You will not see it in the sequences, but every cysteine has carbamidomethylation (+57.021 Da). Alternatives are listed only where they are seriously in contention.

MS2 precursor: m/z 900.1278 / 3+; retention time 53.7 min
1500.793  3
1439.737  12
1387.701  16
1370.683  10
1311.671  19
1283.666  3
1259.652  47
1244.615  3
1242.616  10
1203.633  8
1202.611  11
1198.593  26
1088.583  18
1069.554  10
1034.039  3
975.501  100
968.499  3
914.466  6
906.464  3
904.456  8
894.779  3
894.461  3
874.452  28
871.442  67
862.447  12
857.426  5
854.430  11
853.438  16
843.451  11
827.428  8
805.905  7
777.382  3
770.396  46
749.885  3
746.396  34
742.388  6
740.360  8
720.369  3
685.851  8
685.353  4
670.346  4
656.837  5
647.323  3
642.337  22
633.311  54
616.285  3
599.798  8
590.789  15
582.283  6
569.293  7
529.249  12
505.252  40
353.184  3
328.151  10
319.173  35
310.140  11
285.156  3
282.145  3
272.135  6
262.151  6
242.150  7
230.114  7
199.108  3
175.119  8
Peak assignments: y(1)+ at 175.119, y(2)+ at 262.151, y(3)+ at 319.173, y(4)+ at 505.252, y(5)+ at 633.311, y(6)+ at 746.396, y(7)+ at 874.452, y(8)+ at 975.501, y(9)+ at 1088.583, y(11)+ at 1259.652, y(12)+ at 1387.701, y(13)+ at 1500.793, y(16)++ at 914.466, b(2)+ at 272.135, b(4)+ at 529.249, b(5)+ at 642.337, b(6)+ at 770.396, b(7)+ at 871.442, b(8)+ at 968.499, b(9)+ at 1069.554, b(10)+ at 1198.593, b(10)++ at 599.798, b(11)+ at 1311.671, b(12)+ at 1439.737, b(12)++ at 720.369, b(14)++ at 805.905, b(15)++ at 862.447, y(5)-NH3+ at 616.285, y(7)-NH3+ at 857.426, y(11)-NH3+ at 1242.616, y(12)-NH3+ at 1370.683, y(12)-H2O++ at 685.353, y(12)-NH3++ at 685.851, y(13)-NH3++ at 742.388, y(22)-NH3++ at 1283.666, b(7)-H2O+ at 853.438, b(10)-H2O++ at 590.789, b(13)-NH3++ at 740.360, b(16)-NH3++ at 904.456, a(7)+ at 843.451, precursor-NH3+++ at 894.461, internal TP at 199.108, internal QT at 230.114, internal LQ at 242.150, internal GNI at 285.156, internal PTE-H2O at 310.140, internal PTE at 328.151, internal PTELQ at 569.293
Suggested sequence: DRWALQTPTELQGNITQIQWGSR
ID confidence: high, 99%
Alternative assignments: -
Mods: none
Elemental formula: C118H184N36O37
Precursor error: -0.3 ppm
Intensity explained: 91%
Bond coverage: 19 of 22
Order taken from the database: D1-R2, W3-A4, G13-N14

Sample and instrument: Material from Homo sapiens was analysed. Protein digestion was performed with trypsin. Note that fragmentation was by HCD.